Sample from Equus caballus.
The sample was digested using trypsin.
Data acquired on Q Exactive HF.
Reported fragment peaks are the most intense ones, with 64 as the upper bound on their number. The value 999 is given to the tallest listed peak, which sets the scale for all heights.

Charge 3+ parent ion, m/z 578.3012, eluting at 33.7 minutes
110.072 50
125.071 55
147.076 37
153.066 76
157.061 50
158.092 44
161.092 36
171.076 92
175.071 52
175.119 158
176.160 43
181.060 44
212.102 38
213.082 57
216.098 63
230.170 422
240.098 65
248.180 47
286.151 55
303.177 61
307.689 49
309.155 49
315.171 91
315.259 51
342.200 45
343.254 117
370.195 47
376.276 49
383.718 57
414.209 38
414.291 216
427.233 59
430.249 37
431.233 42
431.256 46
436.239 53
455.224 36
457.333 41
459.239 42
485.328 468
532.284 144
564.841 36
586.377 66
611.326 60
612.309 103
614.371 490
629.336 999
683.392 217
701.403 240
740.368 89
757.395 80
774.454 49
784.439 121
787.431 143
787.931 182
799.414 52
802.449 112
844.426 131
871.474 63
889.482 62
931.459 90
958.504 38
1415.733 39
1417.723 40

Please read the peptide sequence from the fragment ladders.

In neutral form, the 3+ precursor at m/z 578.3012 has a mass of 1731.882 Da.

y ions in order from the C-terminus, measured from water plus a proton (19.018):
y1 175.119: +156.101 = R
y2 303.177: +128.058 = Q
y3 431.233: +128.056 = Q
y4 532.284: +101.051 = T
y5 629.336: +97.052 = P
y6 757.395: +128.059 = Q
y7 844.426: +87.031 = S
y8 931.459: +87.033 = S
Subtracting the last y ion from MH+: 801.43 = a gap, not read here

Start at 1.007 (a proton) and follow the b series from the N-terminus:
b1 343.254: +342.247 = L/I with the terminal +229.16
b2 414.291: +71.037 = A
b3 485.328: +71.037 = A
b4 614.371: +129.043 = E
b5 701.403: +87.032 = S
b6 802.449: +101.046 = T
b7 889.482: +87.033 = S

Calculated mass 1731.895 Da; matched peptide [TMT6plex]-LAAESTSSQPTQQR. Note that the steps do not separate L from I.

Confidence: 99%
Peak identities: internal-SS-CO (147.076), internal-SS-H2O (157.061), y1-NH3 (158.092), internal-SS (175.071), y1 (175.119), internal-SQ (216.098), whole tag (230.170), y2-NH3 (286.151), y2 (303.177), y5^2 (315.171), a1 (315.259), b1 (343.254), y6-H2O^2 (370.195), y3-NH3 (414.209), b2 (414.291), y3 (431.233), internal-QPTQ (455.224), a3 (457.333), b3 (485.328), y4 (532.284), a4 (586.377), y5-H2O (611.326), y5-NH3 (612.309), b4 (614.371), y5 (629.336), b5-H2O (683.392), b5 (701.403), y6-NH3 (740.368), y6 (757.395), a6 (774.454), b6-H2O (784.439), b6 (802.449), y7 (844.426), b7-H2O (871.474), b7 (889.482), y8 (931.459), b8-H2O (958.504)